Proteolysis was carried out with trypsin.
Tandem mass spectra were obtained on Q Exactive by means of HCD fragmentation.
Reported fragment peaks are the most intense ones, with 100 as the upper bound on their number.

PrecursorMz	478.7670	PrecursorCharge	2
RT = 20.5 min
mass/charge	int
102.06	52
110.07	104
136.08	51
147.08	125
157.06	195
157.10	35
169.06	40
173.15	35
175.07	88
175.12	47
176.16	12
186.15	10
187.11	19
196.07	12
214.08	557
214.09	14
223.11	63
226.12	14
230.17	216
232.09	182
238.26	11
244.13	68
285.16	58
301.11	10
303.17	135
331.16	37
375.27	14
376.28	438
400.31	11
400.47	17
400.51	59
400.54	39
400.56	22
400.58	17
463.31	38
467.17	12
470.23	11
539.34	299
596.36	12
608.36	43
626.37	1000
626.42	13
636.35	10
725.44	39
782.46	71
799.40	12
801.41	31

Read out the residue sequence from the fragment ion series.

Precursor m/z 478.7670, charge 2+, neutral mass 955.519 Da.

y-ion series, C-terminus onward, starting at 19.018 (water plus a proton):
y1 376.28: +357.26 = K(+229.16)
y2 539.34: +163.06 = Y
y3 626.37: +87.03 = S
y4 725.44: +99.07 = V
y5 782.46: +57.02 = G
Mass difference, last y ion to MH+: 174.07 = a gap consistent with S + S

b series | from N-terminus | start H+ (1.007):
b2 175.07: +174.06 = a gap consistent with S + S
b3 232.09: +57.02 = G
b4 331.16: +99.07 = V
From the last b ion up to MH+ less water: 607.36 = a gap, not read here

These singly charged ions give only part of the sequence: (174.06 Da)GVSYK[TMT6plex].

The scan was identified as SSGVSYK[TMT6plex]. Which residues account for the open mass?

The gap of 174.06 is SS, calculated 174.064.
Its calculated mass is 955.518 Da, and the precursor gives 955.519.

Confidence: 98%
Assigned peaks:
y3 626.37
b3-H2O 214.08
y1 376.28
y2 539.34
intact tag 230.17
b2-H2O 157.06
b3 232.09
a4 303.17
a2 147.08
b2 175.07
y5 782.46
internal-SGV 244.13
Imm-Y 136.08
y3-H2O 608.36
y4 725.44
b4 331.16
internal-GV 157.10
internal-VS 187.11
internal-SGV-H2O 226.12